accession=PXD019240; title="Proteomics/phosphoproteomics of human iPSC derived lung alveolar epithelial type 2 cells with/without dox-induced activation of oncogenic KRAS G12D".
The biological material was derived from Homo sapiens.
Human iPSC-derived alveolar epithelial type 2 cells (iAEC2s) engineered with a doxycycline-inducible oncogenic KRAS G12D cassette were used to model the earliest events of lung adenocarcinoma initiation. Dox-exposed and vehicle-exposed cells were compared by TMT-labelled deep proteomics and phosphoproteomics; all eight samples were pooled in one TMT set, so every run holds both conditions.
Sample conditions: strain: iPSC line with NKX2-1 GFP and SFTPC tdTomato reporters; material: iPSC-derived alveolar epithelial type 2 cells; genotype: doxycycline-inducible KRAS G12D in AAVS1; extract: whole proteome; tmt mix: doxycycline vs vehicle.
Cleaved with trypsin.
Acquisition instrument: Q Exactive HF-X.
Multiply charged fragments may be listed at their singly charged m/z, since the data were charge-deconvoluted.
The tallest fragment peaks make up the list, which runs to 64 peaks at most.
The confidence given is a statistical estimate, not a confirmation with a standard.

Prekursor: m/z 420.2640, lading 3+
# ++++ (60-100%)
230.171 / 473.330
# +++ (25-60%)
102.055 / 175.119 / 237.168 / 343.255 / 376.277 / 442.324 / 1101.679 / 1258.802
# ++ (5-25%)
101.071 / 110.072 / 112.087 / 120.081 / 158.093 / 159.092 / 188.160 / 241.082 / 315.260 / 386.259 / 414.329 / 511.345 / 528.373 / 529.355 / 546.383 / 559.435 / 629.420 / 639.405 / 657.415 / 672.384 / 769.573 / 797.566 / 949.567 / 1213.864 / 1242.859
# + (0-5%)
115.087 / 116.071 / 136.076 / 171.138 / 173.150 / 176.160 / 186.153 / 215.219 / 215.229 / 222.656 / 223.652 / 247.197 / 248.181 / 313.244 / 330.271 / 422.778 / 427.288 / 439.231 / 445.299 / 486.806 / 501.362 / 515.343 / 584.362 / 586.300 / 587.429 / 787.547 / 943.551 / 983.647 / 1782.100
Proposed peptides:
1) (+229.16)-LVSQEPK(+229.16) (confidence 0.99)
Calculated mass: 1257.7698 Da
Precursor error: +0.3 ppm
Cleavages seen: 6 of 6
Marked peaks: y1 (376.277) | y2 (473.330) | y2²⁺ (237.168) | b1 (343.255) | b2 (442.324) | b3 (529.355) | b4 (657.415) | y3-H2O (584.362) | b3-H2O (511.345) | b4-H2O (639.405) | a1 (315.260) | a2 (414.329) | a3 (501.362) | a4 (629.420) | Imm-Q (101.071) | Imm-E (102.055) | tag ion (230.171)